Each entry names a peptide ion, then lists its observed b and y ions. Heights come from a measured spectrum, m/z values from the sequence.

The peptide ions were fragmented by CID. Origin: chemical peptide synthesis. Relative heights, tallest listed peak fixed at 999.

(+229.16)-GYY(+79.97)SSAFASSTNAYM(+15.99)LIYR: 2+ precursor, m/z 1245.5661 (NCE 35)
338.182	120	y2
450.255	330	b2
451.266	180	y3
564.350	110	y4
580.792	40	y9++
624.308	30	y10++
667.824	40	y11++
693.285	370	b3
703.343	40	y12++
711.386	130	y5
776.877	60	y13++
780.317	300	b4
812.395	80	y14++
855.911	50	y15++
867.349	350	b5
874.449	250	y6
899.427	410	y16++
938.386	549	b6
945.486	300	y7
1020.942	110	y17++
1059.529	250	y8
1085.454	889	b7
1102.474	170	y18++
1156.491	999	b8
1160.577	210	y9
1243.523	999	b9
1247.609	210	y10
1330.555	90	b10
1334.641	400	y11
1405.678	310	y12
1431.603	350	b11
1545.646	210	b12
1552.746	230	y13
1616.683	310	b13
1623.784	130	y14
1710.816	120	y15
1779.746	260	b14
1797.848	100	y16
1926.782	80	b15
2039.866	140	b16

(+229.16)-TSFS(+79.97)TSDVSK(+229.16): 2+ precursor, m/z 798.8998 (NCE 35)
331.218	140	b1
376.276	270	y1
418.250	110	b2
433.245	10	y6++
463.308	290	y2
562.376	999	y3
565.318	120	b3
633.794	20	y9++
677.403	140	y4
732.317	490	b4
764.435	250	y5
833.364	10	b5
865.483	629	y6
920.396	70	b6
1032.481	100	y7
1035.423	460	b7
1134.492	130	b8
1179.550	40	y8
1221.524	30	b9
1266.582	40	y9

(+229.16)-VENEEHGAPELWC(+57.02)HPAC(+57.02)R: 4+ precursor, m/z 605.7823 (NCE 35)
252.123	40	y4++
267.448	20	y6+++
320.653	50	y5++
329.239	30	b1
335.150	20	y2
400.668	50	y6++
406.187	40	y3
442.534	20	y10+++
458.281	60	b2
466.213	10	y11+++
484.238	260	b6++
485.220	150	y12+++
493.708	60	y7++
503.239	999	y4
512.748	280	b7++
530.907	450	y13+++
548.267	290	b8++
550.250	130	y8++
572.324	70	b3
573.921	250	y14+++
596.793	40	b9++
640.298	490	y5
654.949	60	y16+++
661.315	430	b10++
663.298	599	y10++
672.314	20	b15+++
695.993	40	b16+++
697.964	10	y17+++
698.816	120	y11++
701.367	310	b4
717.857	689	b11++
727.327	490	y12++
749.337	50	b17+++
795.856	160	y13++
800.329	220	y6
810.896	220	b12++
830.409	380	b5
860.378	30	y14++
890.912	390	b13++
959.441	30	b14++
967.468	30	b6
986.408	80	y7
1024.490	10	b7
1095.527	100	b8
1099.492	20	y8
1325.588	10	y10

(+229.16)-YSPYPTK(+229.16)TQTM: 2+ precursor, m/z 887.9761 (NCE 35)
393.234	480	b1
480.212	689	y4
518.289	40	y7++
577.318	30	b3
599.821	20	y8++
648.374	420	b7++
691.863	70	y10++
698.897	180	b8++
740.382	629	b4
762.927	939	b9++
813.451	649	b10++
837.434	160	b5
938.482	130	b6
1035.571	999	y7
1198.634	100	y8
1295.687	779	y9
1382.719	420	y10
1396.788	30	b8

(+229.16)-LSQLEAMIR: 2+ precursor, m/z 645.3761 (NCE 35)
245.644	10	y4++
288.203	40	y2
343.254	290	b1
419.243	40	y3
430.286	120	b2
474.253	10	y8++
490.281	999	y4
558.345	300	b3
619.323	120	y5
671.429	240	b4
732.407	130	y6
800.472	899	b5
860.466	100	y7
871.509	490	b6
947.498	679	y8
1002.549	529	b7
1115.633	250	b8

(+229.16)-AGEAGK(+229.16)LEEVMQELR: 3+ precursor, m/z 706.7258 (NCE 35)
273.156	10	y4++
288.203	220	y2
301.207	30	b1
358.229	20	b2
417.246	10	y3
487.271	220	b3
543.340	60	b7++
545.304	20	y4
558.308	30	b4
607.861	240	b8++
615.330	10	b5
672.382	230	b9++
676.345	40	y5
721.916	220	b10++
752.424	30	y10++
775.413	90	y6
780.935	60	y11++
787.437	150	b11++
816.453	200	y12++
851.466	290	b12++
880.974	30	y13++
904.456	100	y7
909.485	160	y14++
915.987	999	b13++
972.588	200	b6
1033.498	40	y8
1146.582	40	y9

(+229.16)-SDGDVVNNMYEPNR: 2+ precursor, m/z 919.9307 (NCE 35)
289.162	20	y2
317.202	50	b1
386.215	330	y3
432.229	539	b2
489.251	40	b3
604.278	999	b4
675.809	20	y11++
678.321	80	y5
703.346	230	b5
704.320	40	y12++
761.833	30	y13++
802.414	220	b6
809.361	100	y6
923.404	30	y7
1030.500	130	b8
1037.447	230	y8
1136.515	210	y9
1161.541	140	b9
1235.584	809	y10
1324.604	160	b10
1350.611	30	y11
1407.632	639	y12
1453.647	539	b11
1522.659	90	y13
1664.742	80	b13

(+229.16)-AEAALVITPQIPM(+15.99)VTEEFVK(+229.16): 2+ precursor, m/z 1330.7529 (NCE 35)
376.276	20	y1
430.250	120	b2
475.344	20	y2
501.287	170	b3
572.324	460	b4
622.413	50	y3
685.408	729	b5
751.455	40	y4
783.426	50	y11++
784.477	999	b6
831.952	10	y12++
880.498	30	y5
897.561	769	b7
981.545	160	y6
998.608	759	b8
1080.614	30	y7
1095.661	10	b9
1223.720	90	b10
1336.804	70	b11
1437.786	60	y10
1565.845	30	y11
1580.892	20	b13
1662.897	829	y12
1763.945	340	y13
1877.029	200	y14
1976.098	70	y15

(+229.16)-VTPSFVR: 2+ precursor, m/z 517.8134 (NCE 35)
175.119	340	y1
274.187	20	y2
329.239	330	b1
421.256	30	y3
430.286	320	b2
508.288	380	y4
605.341	370	y5
614.371	280	b4
706.388	629	y6
761.440	999	b5
860.508	619	b6

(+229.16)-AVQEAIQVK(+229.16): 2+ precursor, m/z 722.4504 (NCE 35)
301.207	500	b1
376.276	799	y1
400.276	500	b2
475.344	599	y2
528.334	430	b3
603.403	709	y3
657.377	999	b4
716.487	290	y4
728.414	509	b5
787.524	669	y5
841.498	699	b6
916.567	430	y6
969.557	669	b7
1044.625	599	y7
1068.625	569	b8
1143.693	430	y8

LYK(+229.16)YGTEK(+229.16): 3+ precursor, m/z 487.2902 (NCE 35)
253.163	20	y2++
277.155	190	b2
303.687	90	y3++
317.710	260	b3++
332.197	60	y4++
376.276	549	y1
399.242	160	b4++
413.729	460	y5++
427.752	190	b5++
478.276	579	b6++
505.318	659	y2
542.797	120	b7++
592.358	999	y6++
606.366	639	y3
634.413	649	b3
663.387	629	y4
673.890	70	y7++
797.476	100	b4
826.451	50	y5
854.497	50	b5

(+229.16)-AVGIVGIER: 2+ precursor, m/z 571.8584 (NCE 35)
175.119	280	y1
287.171	120	y5++
301.207	480	b1
304.162	60	y2
343.713	20	y6++
372.224	150	y7++
400.276	430	b2
417.246	30	y3
457.297	689	b3
474.267	170	y4
669.450	589	b5
686.420	90	y6
726.471	739	b6
743.441	819	y7
839.555	539	b7
842.509	699	y8
968.598	999	b8